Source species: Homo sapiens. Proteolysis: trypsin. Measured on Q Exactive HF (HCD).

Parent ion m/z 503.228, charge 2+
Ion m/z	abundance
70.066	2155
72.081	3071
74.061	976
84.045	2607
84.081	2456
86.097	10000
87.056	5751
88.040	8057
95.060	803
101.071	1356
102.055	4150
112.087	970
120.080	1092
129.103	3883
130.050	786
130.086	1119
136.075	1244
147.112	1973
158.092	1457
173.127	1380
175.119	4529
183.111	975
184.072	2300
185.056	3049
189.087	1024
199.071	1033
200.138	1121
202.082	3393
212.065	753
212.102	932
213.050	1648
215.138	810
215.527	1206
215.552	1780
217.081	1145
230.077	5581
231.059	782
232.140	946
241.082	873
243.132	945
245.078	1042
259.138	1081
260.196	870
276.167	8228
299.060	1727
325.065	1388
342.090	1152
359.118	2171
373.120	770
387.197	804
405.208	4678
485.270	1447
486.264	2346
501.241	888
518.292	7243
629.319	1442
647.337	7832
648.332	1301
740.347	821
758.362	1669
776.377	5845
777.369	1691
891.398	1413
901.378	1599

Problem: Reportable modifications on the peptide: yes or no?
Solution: None.

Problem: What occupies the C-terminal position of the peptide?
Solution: R, that is, arginine.

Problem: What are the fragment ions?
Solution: 175.119 = y1 | 276.167 = y2 | 405.208 = y3 | 518.292 = y4 | 647.337 = y5 | 776.377 = y6 | 891.398 = y7 | 230.077 = b2 | 359.118 = b3 | 158.092 = y1-NH3 | 259.138 = y2-NH3 | 387.197 = y3-H2O | 629.319 = y5-H2O | 758.362 = y6-H2O | 212.065 = b2-H2O | 213.050 = b2-NH3 | 342.090 = b3-NH3 | 87.056 = a1 | 202.082 = a2 | 215.138 = internal EL-CO | 217.081 = internal DE-CO | 243.132 = internal EL | 245.078 = internal DE | 74.061 = imm T | 84.045 = imm E-H2O | 86.097 = imm L/I | 88.040 = imm D | 102.055 = imm E | 112.087 = imm R-NH3

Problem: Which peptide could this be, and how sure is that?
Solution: {"NDEELETR": "secure"}

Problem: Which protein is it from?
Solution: T-cell surface antigen CD2 (CD2, P06729), residues 245 to 252.

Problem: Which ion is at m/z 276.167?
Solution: m/z 276.167 is assigned as y2, that is, the last 2 residues (TR), charge 1+.